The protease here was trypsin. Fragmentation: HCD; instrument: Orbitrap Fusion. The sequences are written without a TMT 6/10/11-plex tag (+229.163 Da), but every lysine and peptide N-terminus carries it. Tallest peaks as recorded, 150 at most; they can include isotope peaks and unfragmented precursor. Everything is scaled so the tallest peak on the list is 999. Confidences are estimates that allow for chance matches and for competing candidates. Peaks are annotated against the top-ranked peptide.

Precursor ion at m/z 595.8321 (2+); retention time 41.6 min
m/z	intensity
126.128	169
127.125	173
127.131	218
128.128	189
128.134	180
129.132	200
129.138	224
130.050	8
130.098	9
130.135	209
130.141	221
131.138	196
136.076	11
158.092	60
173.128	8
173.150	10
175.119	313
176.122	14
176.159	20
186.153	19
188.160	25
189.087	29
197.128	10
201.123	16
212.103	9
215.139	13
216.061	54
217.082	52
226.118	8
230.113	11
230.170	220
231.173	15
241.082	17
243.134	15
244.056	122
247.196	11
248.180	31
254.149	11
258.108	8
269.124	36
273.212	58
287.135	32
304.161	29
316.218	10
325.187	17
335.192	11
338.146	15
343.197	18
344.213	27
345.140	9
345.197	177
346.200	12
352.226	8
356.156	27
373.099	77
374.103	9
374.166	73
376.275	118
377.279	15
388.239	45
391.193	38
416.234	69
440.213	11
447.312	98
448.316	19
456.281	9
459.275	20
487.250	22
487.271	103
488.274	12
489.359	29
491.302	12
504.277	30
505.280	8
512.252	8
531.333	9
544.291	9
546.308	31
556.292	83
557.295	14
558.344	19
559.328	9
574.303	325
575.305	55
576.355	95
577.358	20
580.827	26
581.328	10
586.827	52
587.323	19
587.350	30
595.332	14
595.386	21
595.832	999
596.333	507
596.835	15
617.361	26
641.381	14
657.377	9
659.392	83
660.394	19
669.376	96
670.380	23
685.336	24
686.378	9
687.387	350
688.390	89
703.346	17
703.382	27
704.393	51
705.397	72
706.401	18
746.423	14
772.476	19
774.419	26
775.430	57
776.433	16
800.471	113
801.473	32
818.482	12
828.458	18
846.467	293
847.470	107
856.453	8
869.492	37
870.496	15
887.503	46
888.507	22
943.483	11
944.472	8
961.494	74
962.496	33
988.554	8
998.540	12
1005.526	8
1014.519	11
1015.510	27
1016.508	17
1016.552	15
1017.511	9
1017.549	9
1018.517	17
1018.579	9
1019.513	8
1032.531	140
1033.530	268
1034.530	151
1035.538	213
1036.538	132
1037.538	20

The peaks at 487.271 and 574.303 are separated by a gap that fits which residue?
The residue matching the gap of 87.032 is serine (S), residue mass 87.032.

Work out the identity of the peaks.
595.832  parent++
596.333  parent++ iso1
687.387  b5
574.303  b4
175.119  y1
846.467  y8
129.138  reporter ion
130.141  reporter ion
230.170  cleaved tag
127.131  reporter ion
130.135  reporter ion
129.132  reporter ion
131.138  reporter ion
128.128  reporter ion
128.134  reporter ion
345.197  b1
127.125  reporter ion
126.128  reporter ion
800.471  b6
847.470  y8 iso1
487.271  b3
669.376  b5-H2O
688.390  b5 iso1
659.392  a5
556.292  b4-H2O
374.166  y3-NH3
416.234  b2
158.092  y1-NH3
775.430  y7
575.305  b4 iso1
217.082  int. SE
586.827  parent-H2O++
704.393  y6
887.503  b7
388.239  a2
391.193  y3
869.492  b7-H2O
287.135  y2-NH3
801.473  b6 iso1
546.308  a4
504.277  y4
304.161  y2
189.087  int. SE-CO
617.361  y5
670.380  b5-H2O iso1
487.250  y4-NH3
888.507  b7 iso1
459.275  a3
660.394  a5 iso1
772.476  a6
587.323  parent-H2O++ iso1
828.458  y8-H2O
343.197  int. AASL
201.123  int. SL
776.433  y7 iso1
870.496  b7-H2O iso1
231.173  cleaved tag iso1
596.835  parent++ iso2
1016.552  b8
176.122  y1 iso1
557.295  b4-H2O iso1
488.274  b3 iso1
346.200  b1 iso1
998.540  b8-H2O
230.113  int. AAS
686.378  y6-H2O
1017.549  b8 iso1
212.103  int. AAS-H2O
173.128  int. SL-CO
505.280  y4 iso1
988.554  a8

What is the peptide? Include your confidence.
DAASLISER (prob. 99%)

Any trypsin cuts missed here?
There are none.

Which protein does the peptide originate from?
Protein tudor (tud, P25823), residues 36 to 44.

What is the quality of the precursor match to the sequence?
The mass error is -0.8 ppm, as the calculated m/z is 595.8326.

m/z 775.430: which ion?
Ion y7 is the peak at m/z 775.430: the last 7 residues (ASLISER), charge 1+.